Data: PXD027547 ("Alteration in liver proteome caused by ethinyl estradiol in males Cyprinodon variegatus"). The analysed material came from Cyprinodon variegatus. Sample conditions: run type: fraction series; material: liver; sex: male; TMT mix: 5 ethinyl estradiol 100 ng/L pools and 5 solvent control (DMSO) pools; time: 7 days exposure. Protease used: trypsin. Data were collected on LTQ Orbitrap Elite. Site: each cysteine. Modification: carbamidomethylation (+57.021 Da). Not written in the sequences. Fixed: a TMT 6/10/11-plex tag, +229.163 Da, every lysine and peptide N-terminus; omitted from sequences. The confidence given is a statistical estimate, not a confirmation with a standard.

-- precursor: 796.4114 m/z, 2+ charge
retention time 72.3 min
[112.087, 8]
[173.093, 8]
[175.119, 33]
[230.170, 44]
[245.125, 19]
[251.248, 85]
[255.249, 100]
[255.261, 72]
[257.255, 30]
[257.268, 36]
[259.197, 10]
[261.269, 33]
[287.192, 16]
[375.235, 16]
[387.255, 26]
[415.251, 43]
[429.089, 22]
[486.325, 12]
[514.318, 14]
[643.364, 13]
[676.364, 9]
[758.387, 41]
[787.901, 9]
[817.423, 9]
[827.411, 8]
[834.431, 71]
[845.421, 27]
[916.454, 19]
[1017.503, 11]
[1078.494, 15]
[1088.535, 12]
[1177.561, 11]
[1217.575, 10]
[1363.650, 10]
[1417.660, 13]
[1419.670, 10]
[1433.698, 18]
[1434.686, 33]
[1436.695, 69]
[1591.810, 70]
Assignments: 175.119 y1 +R | 375.235 y3 +IS | 676.364 y6 +TAE | 834.431 y8 +SA | 1078.494 y10 +ED | 1177.561 y11 +V | 287.192 b1 +G | 415.251 b2 +Q | 514.318 b3 +V | 643.364 b4 +E | 758.387 b5 +D | 845.421 b6 +S | 916.454 b7 +A | 1017.503 b8 +T | 1088.535 b9 +A | 1217.575 b10 +E | 245.125 y2-NH3 | 827.411 b6-H2O | 259.197 a1 | 387.255 a2 | 486.325 a3 | 817.423 a6 | 787.901 p-NH3(2+) | 1591.810 p | 173.093 int AT | 112.087 R-NH3 immonium | 230.170 tag ion
Peptide: GQVEDSATAEISR (99%)
PTMs: only the fixed ones
Monoisotopic mass: 1590.8052 Da
Mass error: +1.9 ppm
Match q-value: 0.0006
Source protein: malate synthase (A0A3Q2C8C9)
Residues the ladder does not order: I11-S12